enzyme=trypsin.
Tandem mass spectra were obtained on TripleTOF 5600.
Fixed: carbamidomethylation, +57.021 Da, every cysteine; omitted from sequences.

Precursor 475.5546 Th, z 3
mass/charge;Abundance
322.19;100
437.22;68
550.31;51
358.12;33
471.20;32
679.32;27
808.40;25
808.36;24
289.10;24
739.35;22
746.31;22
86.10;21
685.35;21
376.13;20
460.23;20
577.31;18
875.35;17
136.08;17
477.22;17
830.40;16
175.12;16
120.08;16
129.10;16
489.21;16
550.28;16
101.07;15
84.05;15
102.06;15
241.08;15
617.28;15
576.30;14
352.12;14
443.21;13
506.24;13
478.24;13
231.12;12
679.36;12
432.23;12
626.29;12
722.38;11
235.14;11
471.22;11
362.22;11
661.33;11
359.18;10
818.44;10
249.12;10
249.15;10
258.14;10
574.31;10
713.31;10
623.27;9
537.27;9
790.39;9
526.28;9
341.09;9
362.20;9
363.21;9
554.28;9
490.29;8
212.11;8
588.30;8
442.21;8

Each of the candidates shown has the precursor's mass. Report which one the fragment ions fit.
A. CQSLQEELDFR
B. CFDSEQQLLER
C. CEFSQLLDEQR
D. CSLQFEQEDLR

Best fit: A
b and y ions matched to peaks: 10 for A, 1 for B, 2 for C and 2 for D.

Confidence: very strong
Ions assigned: 175.12: y1; 322.19: y2; 437.22: y3; 550.31: y4; 679.36: y5; 808.40: y6; 289.10: b2; 376.13: b3; 489.21: b4; 617.28: b5; 746.31: b6; 875.35: b7; 661.33: y5-H2O; 790.39: y6-H2O; 358.12: b3-H2O; 471.20: b4-H2O; 84.05: E-H2O immonium; 86.10: L/I immonium; 102.06: E immonium; 120.08: F immonium